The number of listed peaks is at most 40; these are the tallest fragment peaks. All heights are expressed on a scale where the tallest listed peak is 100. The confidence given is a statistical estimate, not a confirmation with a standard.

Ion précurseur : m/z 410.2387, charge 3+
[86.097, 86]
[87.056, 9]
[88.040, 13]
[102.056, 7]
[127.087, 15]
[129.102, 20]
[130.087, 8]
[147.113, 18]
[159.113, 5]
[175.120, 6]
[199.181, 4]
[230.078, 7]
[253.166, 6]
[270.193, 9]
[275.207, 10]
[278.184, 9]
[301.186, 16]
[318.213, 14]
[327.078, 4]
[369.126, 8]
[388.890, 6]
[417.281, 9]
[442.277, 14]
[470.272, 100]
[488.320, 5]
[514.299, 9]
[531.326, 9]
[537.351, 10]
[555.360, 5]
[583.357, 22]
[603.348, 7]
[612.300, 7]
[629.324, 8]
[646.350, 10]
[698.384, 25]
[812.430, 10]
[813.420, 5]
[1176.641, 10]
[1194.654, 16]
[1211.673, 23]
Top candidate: LRAEIDNVK[+43.0058]K
Confidence: fairly high
PTMs: carbamylation on K9; Monoisotopic mass: 1227.6935 Da; Cleavages seen: 7 of 9; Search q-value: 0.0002; Organism: Homo sapiens; Observed mass: 1227.694 Da; Order taken from the database: L1-R2, A3-E4
Ion assignments: Imm-L/I 86.097; Imm-N 87.056; Imm-D 88.040; Imm-E 102.056; b2-NH3++ 127.087; y1-H2O 129.102; y1-NH3 130.087; y1 147.113; int(DN) 230.078; b2-NH3 253.166; b2 270.193; y2-NH3 301.186; y2 318.213; y3 417.281; a4 442.277; b4 470.272; y4-NH3 514.299; y4 531.326; a5 555.360; b5 583.357; y5-NH3 629.324; y5 646.350; b6 698.384; b7 812.430

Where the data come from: The specimen is from Pseudomonas aeruginosa BWHPSA046. Target proteins of the cyclophostin/cyclipostin analog inhibitor probe CyC32yne were captured from a total lysate of Pseudomonas aeruginosa PAO1 by click-chemistry activity-based protein profiling. Probe-treated lysate was compared with a DMSO control lysate by label-free proteomics. Lysate (1 mg/mL) incubated with CyC32yne 200 µM or DMSO overnight; click reaction with desthiobiotin-PEG3-azide; acetone precipitation; streptavidin enrichment; in-gel trypsin digestion; nanoLC-MS/MS on Q Exactive Plus (HCD). Sample conditions: strain: PAO1; material: total cell lysate; extract: streptavidin enrichment of desthiobiotin-clicked proteins. The proteins underwent trypsin digestion. Instrument for these spectra: Q Exactive Plus. Fragment m/z values are singly charged equivalents where a charge could be assigned, and as recorded otherwise.